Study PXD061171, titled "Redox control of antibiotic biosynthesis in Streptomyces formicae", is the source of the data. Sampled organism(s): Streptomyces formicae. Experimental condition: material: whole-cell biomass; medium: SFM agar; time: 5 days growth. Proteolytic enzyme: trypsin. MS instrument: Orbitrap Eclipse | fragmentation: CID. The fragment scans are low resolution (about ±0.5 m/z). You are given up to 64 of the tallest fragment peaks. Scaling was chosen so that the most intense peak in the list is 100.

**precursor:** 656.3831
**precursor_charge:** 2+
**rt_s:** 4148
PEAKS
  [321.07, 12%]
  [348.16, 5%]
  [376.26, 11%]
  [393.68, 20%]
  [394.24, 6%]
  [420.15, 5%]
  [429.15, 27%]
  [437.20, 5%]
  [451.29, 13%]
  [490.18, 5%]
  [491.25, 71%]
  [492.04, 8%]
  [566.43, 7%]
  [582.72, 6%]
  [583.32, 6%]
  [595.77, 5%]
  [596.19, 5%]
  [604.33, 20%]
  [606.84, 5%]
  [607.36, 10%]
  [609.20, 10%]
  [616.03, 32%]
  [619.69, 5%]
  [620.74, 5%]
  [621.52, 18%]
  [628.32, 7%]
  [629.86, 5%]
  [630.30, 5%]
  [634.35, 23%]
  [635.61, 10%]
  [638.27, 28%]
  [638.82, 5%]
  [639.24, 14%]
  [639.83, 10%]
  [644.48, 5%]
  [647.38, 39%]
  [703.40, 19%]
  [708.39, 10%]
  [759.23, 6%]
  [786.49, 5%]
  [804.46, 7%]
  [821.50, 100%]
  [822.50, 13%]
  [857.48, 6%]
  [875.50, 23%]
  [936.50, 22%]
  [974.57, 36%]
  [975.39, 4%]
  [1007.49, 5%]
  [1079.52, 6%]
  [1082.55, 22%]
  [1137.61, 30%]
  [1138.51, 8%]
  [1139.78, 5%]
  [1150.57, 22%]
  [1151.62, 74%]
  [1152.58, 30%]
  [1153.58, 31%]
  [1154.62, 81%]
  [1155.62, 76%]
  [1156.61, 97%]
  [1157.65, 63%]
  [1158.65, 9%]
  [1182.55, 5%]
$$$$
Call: [TMTpro]-ADLVTAVYR
P(correct): 0.99
Modifications: a TMTpro tag on the N-terminus; Calculated mass: 1310.7519 Da; Mass error: -0.2 ppm; Cleavages seen: 7 of 8; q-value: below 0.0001; Species: Streptomyces formicae; Precursor neutral mass: 1310.752 Da; Residues whose order the peaks leave open: T5-A6
Matched peaks: 321.07 = y2-NH3, 348.16 = a1, 376.26 = b1, 420.15 = y3-NH3, 437.20 = y3, 491.25 = b2, 604.33 = b3, 609.20 = y5, 647.38 = precursor-H2O++, 703.40 = b4, 708.39 = y6, 786.49 = b5-H2O, 821.50 = y7, 822.50 = y7 isotope, 857.48 = b6-H2O, 875.50 = b6, 936.50 = y8, 974.57 = b7, 975.39 = b7 isotope, 1137.61 = b8, 1138.51 = b8 isotope